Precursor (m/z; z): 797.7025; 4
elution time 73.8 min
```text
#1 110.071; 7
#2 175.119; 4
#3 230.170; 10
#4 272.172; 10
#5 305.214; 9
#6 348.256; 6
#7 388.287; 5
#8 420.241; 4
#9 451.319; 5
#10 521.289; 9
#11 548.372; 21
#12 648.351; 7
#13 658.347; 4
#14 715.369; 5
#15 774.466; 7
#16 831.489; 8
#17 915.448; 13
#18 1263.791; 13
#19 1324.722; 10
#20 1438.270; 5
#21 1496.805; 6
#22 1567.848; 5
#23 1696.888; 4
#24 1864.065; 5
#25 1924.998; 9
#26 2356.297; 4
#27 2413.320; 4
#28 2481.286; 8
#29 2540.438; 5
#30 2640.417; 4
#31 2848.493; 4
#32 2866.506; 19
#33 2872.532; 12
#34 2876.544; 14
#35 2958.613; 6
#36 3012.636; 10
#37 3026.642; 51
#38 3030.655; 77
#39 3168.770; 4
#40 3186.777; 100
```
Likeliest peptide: (+304.21)-DLDEK(+304.21)DTAAELDK(+304.21)GPEPK(+304.21)
Est. probability: 0.99
Mods: a TMTpro tag on the N-terminus, a TMTpro tag on K5, a TMTpro tag on K13 and a TMTpro tag on K18
Chemical formula: C115[13C]28H235N25[15N]8O46
Theoretical neutral mass: 3186.7766 Da
Mass error: +1.3 ppm
Bonds covered: 11 of 17
Stretches of unproven order: L2-D3, E4-D6, T7-A8, L11-D12, P15-E16
Identified fragments:
```text
#1 110.071; 7 ?
#2 175.119; 4 ?
#3 230.170; 10 ?
#4 272.172; 10 ?
#5 305.214; 9 intact tag
#6 348.256; 6 ?
#7 388.287; 5 ?
#8 420.241; 4 b1
#9 451.319; 5 y1
#10 521.289; 9 ?
#11 548.372; 21 y2
#12 648.351; 7 b3
#13 658.347; 4 ?
#14 715.369; 5 ?
#15 774.466; 7 y4
#16 831.489; 8 y5
#17 915.448; 13 ?
#18 1263.791; 13 y6
#19 1324.722; 10 b6
#20 1438.270; 5 ?
#21 1496.805; 6 b8
#22 1567.848; 5 b9
#23 1696.888; 4 b10
#24 1864.065; 5 y12
#25 1924.998; 9 b12
#26 2356.297; 4 ?
#27 2413.320; 4 ?
#28 2481.286; 8 ?
#29 2540.438; 5 y15
#30 2640.417; 4 b16
#31 2848.493; 4 ?
#32 2866.506; 19 ?
#33 2872.532; 12 ?
#34 2876.544; 14 ?
#35 2958.613; 6 ?
#36 3012.636; 10 ?
#37 3026.642; 51 ?
#38 3030.655; 77 ?
#39 3168.770; 4 ?
#40 3186.777; 100 ?
```

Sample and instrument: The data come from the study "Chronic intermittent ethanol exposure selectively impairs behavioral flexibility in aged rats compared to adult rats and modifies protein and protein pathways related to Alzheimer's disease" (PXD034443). The specimen is from Rattus norvegicus. Conditions of this sample: material: hippocampus; time: aged (70 weeks old at start); extract: phosphopeptide enrichment; tmt mix: ethanol gavage and water gavage rats; fraction: 5. Digested with trypsin. Acquired on Q Exactive HF.